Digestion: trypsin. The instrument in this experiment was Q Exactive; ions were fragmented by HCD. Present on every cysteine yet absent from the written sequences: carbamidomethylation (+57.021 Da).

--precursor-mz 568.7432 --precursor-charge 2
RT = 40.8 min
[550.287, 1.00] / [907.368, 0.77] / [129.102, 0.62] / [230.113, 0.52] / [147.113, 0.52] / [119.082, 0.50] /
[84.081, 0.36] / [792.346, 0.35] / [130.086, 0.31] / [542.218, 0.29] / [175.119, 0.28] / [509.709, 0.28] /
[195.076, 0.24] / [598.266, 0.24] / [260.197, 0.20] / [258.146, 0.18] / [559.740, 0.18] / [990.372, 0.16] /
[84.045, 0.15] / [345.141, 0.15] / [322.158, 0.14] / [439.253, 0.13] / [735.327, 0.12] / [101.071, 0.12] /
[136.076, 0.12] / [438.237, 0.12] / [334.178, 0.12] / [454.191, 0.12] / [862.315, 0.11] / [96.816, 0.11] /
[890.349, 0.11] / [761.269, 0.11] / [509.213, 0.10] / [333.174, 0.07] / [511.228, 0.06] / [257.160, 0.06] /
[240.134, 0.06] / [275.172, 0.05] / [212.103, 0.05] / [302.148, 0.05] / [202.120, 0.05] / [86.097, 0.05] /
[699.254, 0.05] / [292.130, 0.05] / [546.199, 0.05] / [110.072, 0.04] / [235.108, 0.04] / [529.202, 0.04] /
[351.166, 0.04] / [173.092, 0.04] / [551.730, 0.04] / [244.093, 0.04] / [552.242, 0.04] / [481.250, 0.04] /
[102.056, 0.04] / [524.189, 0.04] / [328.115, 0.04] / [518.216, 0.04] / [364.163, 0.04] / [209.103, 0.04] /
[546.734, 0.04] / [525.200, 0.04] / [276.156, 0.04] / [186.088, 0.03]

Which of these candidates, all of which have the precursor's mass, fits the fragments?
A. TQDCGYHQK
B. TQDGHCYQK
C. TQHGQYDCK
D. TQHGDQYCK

TQDGHCYQK, labeled B.

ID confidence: high
Peak assignments:
| m/z | ion |
|---|---|
| 84.05 | Q-NH3 immonium |
| 84.08 | K-NH3 immonium |
| 101.07 | Q immonium |
| 110.07 | H immonium |
| 129.10 | y1-H2O |
| 130.09 | y1-NH3 |
| 136.08 | Y immonium |
| 147.11 | y1 |
| 202.12 | a2 |
| 212.10 | b2-H2O |
| 230.11 | b2 |
| 244.09 | internal QD |
| 257.16 | y2-H2O |
| 258.15 | y2-NH3 |
| 275.17 | y2 |
| 292.13 | internal YQ |
| 328.12 | b3-NH3 |
| 345.14 | b3 |
| 438.24 | y3 |
| 454.19 | y7²⁺ |
| 509.21 | y8-H2O²⁺ |
| 509.71 | y8-NH3²⁺ |
| 518.22 | y8²⁺ |
| 559.74 | precursor-H2O²⁺ |
| 598.27 | y4 |
| 699.25 | b6 |
| 735.33 | y5 |
| 792.35 | y6 |
| 862.32 | b7 |
| 890.35 | y7-NH3 |
| 907.37 | y7 |
| 990.37 | b8 |